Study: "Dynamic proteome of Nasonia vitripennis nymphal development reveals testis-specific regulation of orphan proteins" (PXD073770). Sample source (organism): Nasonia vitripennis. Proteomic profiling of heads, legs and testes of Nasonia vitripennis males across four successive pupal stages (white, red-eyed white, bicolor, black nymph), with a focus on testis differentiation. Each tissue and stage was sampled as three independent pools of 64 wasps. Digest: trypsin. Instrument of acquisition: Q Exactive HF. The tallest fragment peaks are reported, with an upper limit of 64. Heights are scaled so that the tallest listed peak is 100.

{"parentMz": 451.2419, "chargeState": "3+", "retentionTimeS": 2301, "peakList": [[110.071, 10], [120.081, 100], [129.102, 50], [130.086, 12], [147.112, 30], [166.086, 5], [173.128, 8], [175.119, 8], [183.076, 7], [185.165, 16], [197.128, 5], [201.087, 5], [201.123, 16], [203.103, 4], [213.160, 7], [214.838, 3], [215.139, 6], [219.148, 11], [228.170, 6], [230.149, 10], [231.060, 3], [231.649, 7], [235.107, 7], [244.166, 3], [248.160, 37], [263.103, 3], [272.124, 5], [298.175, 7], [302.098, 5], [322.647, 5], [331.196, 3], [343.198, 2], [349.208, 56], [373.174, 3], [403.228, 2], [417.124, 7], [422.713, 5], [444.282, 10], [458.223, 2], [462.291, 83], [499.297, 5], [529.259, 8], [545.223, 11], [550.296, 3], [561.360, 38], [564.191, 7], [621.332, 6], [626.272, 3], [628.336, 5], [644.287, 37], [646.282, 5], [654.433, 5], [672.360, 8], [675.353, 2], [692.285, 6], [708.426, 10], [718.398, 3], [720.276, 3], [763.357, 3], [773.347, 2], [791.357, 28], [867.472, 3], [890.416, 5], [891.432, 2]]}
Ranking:
- VKDDADFVITTK | confident, 99%
PTMs: none
Theoretical neutral mass: 1350.7031 Da
Error: +0.6 ppm
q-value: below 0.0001
Observed mass: 1350.704 Da
Order not shown by the fragments: V1-K2
Peak identities:
imm F: 120.081
y4: 462.291
y3: 349.208
y1-H2O: 129.102
y5: 561.360
b6: 644.287
y2: 248.160
y1: 147.112
b7: 791.357
VI-CO internal: 185.165
y1-NH3: 130.086
y6: 708.426
y2-H2O: 230.149
y4-H2O: 444.282
b5: 529.259
DDAD internal: 417.124
DF-CO internal: 235.107
y4²⁺: 231.649
VI internal: 213.160
b2: 228.170
IT internal: 215.139
IT-H2O internal: 197.128
b6²⁺: 322.647
DDA internal: 302.098
b8: 890.416
TT internal: 203.103
DD internal: 231.060
DF internal: 263.103
a7: 763.357
y3-H2O: 331.196
b6-H2O: 626.272
b7-H2O: 773.347
y7-H2O²⁺: 403.228
b3: 343.198
b4: 458.223